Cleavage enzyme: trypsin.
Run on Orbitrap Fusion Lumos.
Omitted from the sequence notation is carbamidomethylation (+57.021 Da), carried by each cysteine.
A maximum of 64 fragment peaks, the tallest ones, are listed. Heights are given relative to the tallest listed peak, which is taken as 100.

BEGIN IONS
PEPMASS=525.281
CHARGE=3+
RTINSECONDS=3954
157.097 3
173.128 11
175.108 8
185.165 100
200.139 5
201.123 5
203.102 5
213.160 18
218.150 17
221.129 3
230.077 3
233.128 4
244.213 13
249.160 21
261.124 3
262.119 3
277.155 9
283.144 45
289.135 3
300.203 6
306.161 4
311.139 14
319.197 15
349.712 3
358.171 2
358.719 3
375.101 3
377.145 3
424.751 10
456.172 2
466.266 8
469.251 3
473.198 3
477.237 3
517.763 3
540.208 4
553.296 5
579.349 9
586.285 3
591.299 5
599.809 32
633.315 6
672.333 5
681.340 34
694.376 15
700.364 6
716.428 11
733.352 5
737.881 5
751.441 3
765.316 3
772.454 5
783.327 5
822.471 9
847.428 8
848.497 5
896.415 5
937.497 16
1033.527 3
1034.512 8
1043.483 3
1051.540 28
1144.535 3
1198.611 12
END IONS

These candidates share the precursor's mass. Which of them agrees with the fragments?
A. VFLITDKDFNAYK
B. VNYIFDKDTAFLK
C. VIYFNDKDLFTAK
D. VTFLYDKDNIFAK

C, peptide VIYFNDKDLFTAK.

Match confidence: firm, 99%
What each peak is:
  185.165 a2
  200.139 y2-H2O
  201.123 y2-NH3
  213.160 b2
  218.150 y2
  230.077 int ND
  249.160 int IY-CO
  262.119 int FN
  277.155 int IY
  283.144 int YF-CO
  311.139 int YF
  319.197 y3
  358.171 int NDK
  377.145 int FND
  466.266 y4
  469.251 y8++
  473.198 int NDKD
  477.237 int DLFT
  517.763 y9-NH3++
  540.208 int YFND
  579.349 y5
  591.299 y10-NH3++
  599.809 y10++
  672.333 y11-H2O++
  681.340 y11++
  694.376 y6
  737.881 y12++
  822.471 y7
  937.497 y8
  1033.527 y9-H2O
  1034.512 y9-NH3
  1051.540 y9
  1198.611 y10